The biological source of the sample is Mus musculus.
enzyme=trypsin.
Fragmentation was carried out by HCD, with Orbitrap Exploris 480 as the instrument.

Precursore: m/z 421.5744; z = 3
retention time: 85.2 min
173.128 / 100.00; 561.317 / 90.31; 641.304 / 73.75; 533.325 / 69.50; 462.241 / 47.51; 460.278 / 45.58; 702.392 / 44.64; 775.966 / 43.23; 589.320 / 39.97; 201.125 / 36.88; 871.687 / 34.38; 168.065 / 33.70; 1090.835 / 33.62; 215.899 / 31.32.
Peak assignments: 460.28 -> y4 | 589.32 -> y5 | 702.39 -> y6 | 462.24 -> b4 | 561.32 -> b5
Candidate: RFGTVLEALEK (0.90)
Modified residues: none
Calculated mass: 1261.7030 Da
Precursor mass error: -1.3 ppm
Matched intensity: 37%
Measured neutral mass: 1261.701 Da
Residues whose order the peaks leave open: R1-T4, A8-K11